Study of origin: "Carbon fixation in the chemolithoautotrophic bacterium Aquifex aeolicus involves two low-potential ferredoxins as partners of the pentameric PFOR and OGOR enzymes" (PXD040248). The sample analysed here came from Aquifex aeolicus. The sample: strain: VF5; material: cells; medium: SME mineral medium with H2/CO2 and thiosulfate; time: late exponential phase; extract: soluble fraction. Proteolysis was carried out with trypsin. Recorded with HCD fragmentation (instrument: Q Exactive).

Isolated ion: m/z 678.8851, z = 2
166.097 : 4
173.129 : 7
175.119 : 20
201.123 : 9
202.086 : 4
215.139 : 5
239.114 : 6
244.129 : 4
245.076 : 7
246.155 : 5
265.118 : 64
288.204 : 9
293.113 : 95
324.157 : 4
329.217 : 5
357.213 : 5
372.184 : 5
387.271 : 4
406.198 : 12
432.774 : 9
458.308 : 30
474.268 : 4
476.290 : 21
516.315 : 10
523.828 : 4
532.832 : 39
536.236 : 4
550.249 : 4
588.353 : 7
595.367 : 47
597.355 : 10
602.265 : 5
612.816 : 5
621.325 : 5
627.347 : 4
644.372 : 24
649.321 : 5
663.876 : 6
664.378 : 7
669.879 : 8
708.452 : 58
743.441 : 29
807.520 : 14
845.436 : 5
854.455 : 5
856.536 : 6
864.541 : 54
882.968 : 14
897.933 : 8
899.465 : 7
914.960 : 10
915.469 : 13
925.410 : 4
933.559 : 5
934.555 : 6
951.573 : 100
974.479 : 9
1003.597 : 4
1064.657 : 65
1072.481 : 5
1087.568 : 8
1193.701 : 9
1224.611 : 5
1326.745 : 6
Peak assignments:
- 173.129: int LS-CO
- 175.119: y1
- 201.123: int LS
- 244.129: int SGV
- 265.118: a2
- 288.204: y2
- 293.113: b2
- 357.213: int LSGV
- 406.198: b3
- 432.774: y8^2
- 458.308: y4
- 476.290: y9^2
- 523.828: y10-H2O^2
- 532.832: y10^2
- 550.249: b5
- 588.353: y11-H2O^2
- 595.367: y5
- 597.355: y11^2
- 621.325: a6
- 649.321: b6
- 669.879: precursor-H2O^2
- 708.452: y6
- 807.520: y7
- 864.541: y8
- 899.465: b8
- 933.559: y9-H2O
- 934.555: y9-NH3
- 951.573: y9
- 1064.657: y10
- 1193.701: y11
Best candidate: YELSGVLHGLLR [99%]
Calculated monoisotopic mass: 1355.7561 Da
Precursor mass error: -0.4 ppm
Protein: Threonine--tRNA ligase (thrS, O67583)
Species: Aquifex aeolicus
Precursor neutral mass: 1355.756 Da